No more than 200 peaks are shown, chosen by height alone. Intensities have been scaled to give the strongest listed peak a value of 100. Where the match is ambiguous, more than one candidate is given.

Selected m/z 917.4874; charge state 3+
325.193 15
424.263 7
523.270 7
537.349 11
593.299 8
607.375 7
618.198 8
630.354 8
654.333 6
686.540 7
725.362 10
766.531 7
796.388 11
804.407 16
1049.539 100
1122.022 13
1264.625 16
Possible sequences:
1. LNPLVSSLSLYDIANTPGVAADVGHIN (0.90)
Elemental formula: C122H196N32O40; Calculated mass: 2749.4287 Da; Mass error: +4.3 ppm; Bonds covered: 7 of 26; Observed mass: 2749.440 Da; Residues the ladder does not order: L1-P3, L4-V5, S6-A14, N15-T16, P17-V19, D22-N27
Annotated peaks: y_11 (1049.539), y_13 (1264.625), b_3 (325.193), b_5 (537.349), y_8 (796.388), y_7 (725.362), y_6 (654.333)

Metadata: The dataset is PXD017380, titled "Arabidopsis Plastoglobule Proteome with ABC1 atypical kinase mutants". Sample from Arabidopsis thaliana. Sample details: strain: Col-0; time: 2.5 weeks growth; medium: soil, 16 hour photoperiod. For digestion, trypsin was used. Data were collected on Q Exactive.